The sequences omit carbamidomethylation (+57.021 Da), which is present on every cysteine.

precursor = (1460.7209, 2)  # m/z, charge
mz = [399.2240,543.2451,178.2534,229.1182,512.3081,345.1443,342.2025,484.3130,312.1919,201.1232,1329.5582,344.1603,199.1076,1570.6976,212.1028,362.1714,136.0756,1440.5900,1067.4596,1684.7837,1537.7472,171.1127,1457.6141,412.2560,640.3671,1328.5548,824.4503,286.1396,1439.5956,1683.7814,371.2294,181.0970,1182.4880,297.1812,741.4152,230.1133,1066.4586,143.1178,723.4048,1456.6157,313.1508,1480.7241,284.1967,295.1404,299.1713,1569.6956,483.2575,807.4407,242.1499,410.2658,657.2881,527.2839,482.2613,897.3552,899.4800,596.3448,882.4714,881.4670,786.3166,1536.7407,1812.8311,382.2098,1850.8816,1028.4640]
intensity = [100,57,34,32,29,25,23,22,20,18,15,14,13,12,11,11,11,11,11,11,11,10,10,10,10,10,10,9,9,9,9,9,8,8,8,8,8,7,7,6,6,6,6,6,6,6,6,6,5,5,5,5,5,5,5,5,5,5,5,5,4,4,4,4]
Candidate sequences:
1) DLLGIQTTGPLELLQFDHGQSNPTYY (confidence 99%)
Modifications: none | Formula: C132H198N32O43 | Calculated mass: 2919.4291 Da | Precursor mass error: -0.6 ppm | Share of listed intensity explained: 74% | Cleavages seen: 14 of 25 | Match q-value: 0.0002 | Protein: Acyl-CoA dehydrogenase family member 10 (ACAD10, Q6JQN1) | Position in protein: 276-301 | Protein's organism: Homo sapiens | Termini: one end was not made by the enzyme | Residues the ladder does not order: D1-L2, T8-G9, P10-L13, F16-D17, H18-S21, P23-T24
Identified fragments: 399.2240 [b4]; 543.2451 [y4]; 229.1182 [b2]; 512.3081 [b5]; 345.1443 [y2]; 342.2025 [b3]; 484.3130 [a5]; 201.1232 [a2]; 1329.5582 [y11 M+1]; 344.1603 [internal PTY-H2O]; 199.1076 [internal PT]; 212.1028 [internal NP]; 362.1714 [internal PTY]; 136.0756 [immonium Y]; 1440.5900 [y12-NH3 M+1]; 171.1127 [internal LG]; 1457.6141 [y12 M+1]; 412.2560 [internal LGIQ]; 640.3671 [b6]; 1328.5548 [y11]; 824.4503 [b8-H2O]; 1439.5956 [y12-NH3]; 371.2294 [a4]; 181.0970 [internal PT-H2O]; 741.4152 [b7]; 230.1133 [internal QT]; 1066.4586 [y9]; 143.1178 [internal LG-CO]; 723.4048 [b7-H2O]; 1456.6157 [y12]; 313.1508 [internal NPT]; 284.1967 [internal LLG]; 295.1404 [internal NPT-H2O]; 299.1713 [internal GIQ]; 1569.6956 [y13]; 242.1499 [internal IQ]; 657.2881 [y5]; 899.4800 [b9]; 882.4714 [b9-H2O M+1]; 881.4670 [b9-H2O]

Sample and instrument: Biological source: Homo sapiens. The sample: material: cell lysate affinity pull-down; extract: anti-HA pull-down. The sample was digested using trypsin. The spectra come from Orbitrap Fusion Lumos, and fragmentation was by HCD.